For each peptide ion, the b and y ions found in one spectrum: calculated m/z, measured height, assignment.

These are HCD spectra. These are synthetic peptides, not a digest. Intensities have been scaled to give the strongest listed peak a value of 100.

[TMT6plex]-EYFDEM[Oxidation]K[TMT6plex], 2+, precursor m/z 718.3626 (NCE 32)
> 359.213  73 b1+
> 376.276  29 y1+
> 522.276  38 b2+
> 523.311  9 y2+
> 652.354  33 y3+
> 669.345  24 b3+
> 767.381  12 y4+
> 784.371  100 b4+
> 913.414  29 b5+
> 914.449  22 y5+
> 1060.449  7 b6+
> 1077.512  19 y6+

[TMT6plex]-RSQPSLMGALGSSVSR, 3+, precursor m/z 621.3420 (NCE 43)
> 175.119  58 y1+
> 193.639  9 b1++
> 237.155  11 b2++
> 262.151  12 y2+
> 301.185  17 b3++
> 349.711  20 b4++
> 353.198  1 y7++
> 361.219  7 y3+
> 386.271  8 b1+
> 393.227  100 b5++
> 448.251  13 y4+
> 449.769  41 b6++
> 473.303  16 b2+
> 515.289  24 b7++
> 535.283  19 y5+
> 543.800  62 b8++
> 579.319  46 b9++
> 592.305  81 y6+
> 601.362  13 b3+
> 635.861  11 b10++
> 664.371  9 b11++
> 705.389  31 y7+
> 707.887  3 b12++
> 751.403  3 b13++
> 776.426  15 y8+
> 785.447  21 b5+
> 833.448  61 y9+
> 844.454  5 b15++
> 898.531  11 b6+
> 964.488  27 y10+
> 1077.572  5 y11+
> 1086.593  6 b8+
> 1157.630  5 b9+
> 1164.604  3 y12+
> 1261.657  4 y13+

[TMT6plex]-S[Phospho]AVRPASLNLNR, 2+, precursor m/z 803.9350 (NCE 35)
> 175.119  100 y1+
> 289.162  11 y2+
> 397.169  7 b1+
> 402.246  8 y3+
> 516.289  5 y4+
> 520.802  7 y9++
> 570.336  6 y10++
> 605.854  19 y11++
> 716.405  19 y6+
> 787.442  7 y7+
> 884.495  85 y8+
> 1318.708  16 b10+

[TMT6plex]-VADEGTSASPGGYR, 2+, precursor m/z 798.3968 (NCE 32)
> 175.119  29 y1+
> 329.239  66 b1+
> 338.182  2 y2+
> 395.204  1 y3+
> 400.276  24 b2+
> 452.225  2 y4+
> 515.303  100 b3+
> 549.278  26 y5+
> 636.310  13 y6+
> 644.345  26 b4+
> 701.367  7 b5+
> 707.347  8 y7+
> 794.379  13 y8+
> 802.414  16 b6+
> 889.446  13 b7+
> 895.427  7 y9+
> 952.448  38 y10+
> 960.484  24 b8+
> 1047.516  51 b9+
> 1081.491  90 y11+
> 1196.518  28 y12+
> 1201.590  3 b11+
> 1258.611  8 b12+
> 1267.555  73 y13+

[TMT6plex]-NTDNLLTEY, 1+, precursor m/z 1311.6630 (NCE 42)
> 182.081  1 y1+
> 344.213  32 b1+
> 445.261  11 b2+
> 560.288  100 b3+
> 674.331  80 b4+
> 787.415  13 b5+
> 900.499  4 b6+

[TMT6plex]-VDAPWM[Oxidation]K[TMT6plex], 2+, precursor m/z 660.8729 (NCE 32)
> 329.239  26 b1+
> 376.276  17 y1+
> 403.725  2 y4++
> 444.266  100 b2+
> 515.303  45 b3+
> 523.311  5 y2+
> 612.355  5 b4+
> 709.390  3 y3+
> 798.435  9 b5+
> 806.443  20 y4+
> 877.480  22 y5+
> 945.470  3 b6+
> 992.507  12 y6+

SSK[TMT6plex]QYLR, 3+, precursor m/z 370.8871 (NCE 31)
> 175.071  28 b2+
> 175.119  100 y1+
> 288.203  62 y2+
> 451.266  81 y3+
> 468.795  99 y5++
> 512.311  34 y6++
> 532.329  27 b3+
> 579.325  76 y4+
> 660.388  4 b4+

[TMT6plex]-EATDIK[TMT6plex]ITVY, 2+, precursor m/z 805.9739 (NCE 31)
> 182.081  2 y1+
> 359.213  16 b1+
> 430.250  13 b2+
> 531.298  5 b3+
> 558.837  29 b6++
> 615.379  42 b7++
> 646.325  47 b4+
> 665.903  71 b8++
> 715.437  100 b9++
> 759.409  11 b5+
> 852.539  9 y5+
> 965.623  28 y6+
> 1080.650  5 y7+
> 1116.667  3 b6+
> 1181.698  11 y8+
> 1252.735  13 y9+
> 1330.798  2 b8+

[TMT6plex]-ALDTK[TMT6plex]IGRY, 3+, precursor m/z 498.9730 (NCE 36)
> 182.081  8 y1+
> 301.207  17 b1+
> 395.204  7 y3+
> 414.291  16 b2+
> 483.800  85 y6++
> 494.316  99 b5++
> 508.288  9 y4+
> 529.318  100 b3+
> 541.314  11 y7++
> 550.858  31 b6++
> 579.368  43 b7++
> 597.856  19 y8++
> 630.366  6 b4+
> 1081.620  5 y7+
> 1194.704  4 y8+

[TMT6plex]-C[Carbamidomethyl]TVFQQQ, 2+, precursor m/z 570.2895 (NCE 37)
> 147.076  36 y1+
> 275.135  5 y2+
> 390.201  15 b1+
> 491.249  47 b2+
> 590.317  100 b3+
> 737.385  55 b4+
> 865.444  27 b5+
> 993.503  5 b6+

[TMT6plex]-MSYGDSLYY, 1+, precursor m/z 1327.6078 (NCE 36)
> 345.145  1 y2+
> 361.211  37 b1+
> 448.243  37 b2+
> 611.306  13 b3+
> 668.328  11 b4+
> 783.354  100 b5+
> 870.386  42 b6+
> 983.471  9 b7+
> 1146.534  3 b8+

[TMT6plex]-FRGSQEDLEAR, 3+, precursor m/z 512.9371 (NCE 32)
> 175.119  17 y1+
> 246.156  79 y2+
> 267.173  4 b2++
> 295.684  2 b3++
> 339.200  2 b4++
> 375.199  6 y3+
> 377.239  1 b1+
> 403.230  3 b5++
> 467.751  7 b6++
> 488.283  24 y4+
> 525.264  79 b7++
> 581.806  22 b8++
> 603.310  13 y5+
> 646.328  100 b9++
> 677.393  2 b4+
> 681.846  14 b10++
> 732.352  8 y6+
> 860.411  1 y7+
> 1004.464  2 y9+
> 1049.521  2 b7+

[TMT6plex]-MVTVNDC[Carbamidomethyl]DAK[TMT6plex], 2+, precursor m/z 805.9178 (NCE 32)
> 361.211  62 b1+
> 376.276  30 y1+
> 447.313  100 y2+
> 460.279  50 b2+
> 561.327  44 b3+
> 562.340  14 y3+
> 660.395  27 b4+
> 722.370  48 y4+
> 774.438  19 b5+
> 837.397  16 y5+
> 889.465  42 b6+
> 951.440  39 y6+
> 1049.496  5 b7+
> 1050.509  21 y7+
> 1151.556  46 y8+
> 1164.523  51 b8+
> 1235.560  9 b9+
> 1250.625  30 y9+